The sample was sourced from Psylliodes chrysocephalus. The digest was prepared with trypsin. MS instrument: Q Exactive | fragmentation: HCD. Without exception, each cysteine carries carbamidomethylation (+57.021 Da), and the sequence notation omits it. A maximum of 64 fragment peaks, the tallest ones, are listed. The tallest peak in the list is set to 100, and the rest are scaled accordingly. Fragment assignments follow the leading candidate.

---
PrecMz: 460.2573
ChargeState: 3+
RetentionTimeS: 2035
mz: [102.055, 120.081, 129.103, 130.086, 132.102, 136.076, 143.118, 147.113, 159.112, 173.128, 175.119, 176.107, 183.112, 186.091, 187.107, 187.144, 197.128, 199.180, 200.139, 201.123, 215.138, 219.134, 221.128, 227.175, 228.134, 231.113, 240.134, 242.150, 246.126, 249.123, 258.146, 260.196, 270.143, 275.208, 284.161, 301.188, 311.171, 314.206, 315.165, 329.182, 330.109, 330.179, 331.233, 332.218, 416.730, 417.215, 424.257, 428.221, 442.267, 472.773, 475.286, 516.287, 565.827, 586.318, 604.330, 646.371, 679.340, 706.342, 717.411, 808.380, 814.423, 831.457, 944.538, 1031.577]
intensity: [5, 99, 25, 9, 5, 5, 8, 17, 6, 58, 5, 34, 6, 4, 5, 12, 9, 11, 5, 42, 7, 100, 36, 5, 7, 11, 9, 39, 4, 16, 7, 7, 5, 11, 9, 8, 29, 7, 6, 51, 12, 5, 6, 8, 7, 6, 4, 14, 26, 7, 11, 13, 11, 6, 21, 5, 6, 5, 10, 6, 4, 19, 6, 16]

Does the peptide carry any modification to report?
Negative.

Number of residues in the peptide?
A total of 12 residues.

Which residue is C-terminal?
Lysine, written K.

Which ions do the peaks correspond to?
{"102.055": "imm. E", "120.081": "imm. F", "129.103": "y1-H2O", "130.086": "y1-NH3", "147.113": "y1", "221.128": "a2", "231.113": "b2-H2O", "249.123": "b2", "275.208": "y2", "311.171": "internal AEK-H2O", "315.165": "internal SIN", "329.182": "internal AEK", "330.179": "b3-H2O", "417.215": "b4-H2O", "472.773": "y8 2+", "475.286": "y4", "516.287": "y9 2+", "565.827": "y10 2+", "586.318": "y5-H2O", "604.330": "y5", "717.411": "y6", "814.423": "y7-NH3", "831.457": "y7", "944.538": "y8", "1031.577": "y9"}

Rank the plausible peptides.
FTVSINIEAEKK
Confidence: firm

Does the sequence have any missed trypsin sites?
n = 1; after K11.

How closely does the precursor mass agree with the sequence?
Theoretical m/z = 460.2574, thus error = -0.2 ppm.

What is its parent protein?
Inter-alpha-trypsin inhibitor heavy chain H4-like (PSYICH_LOCUS14615, A0A9P0D959), residues 171 to 182.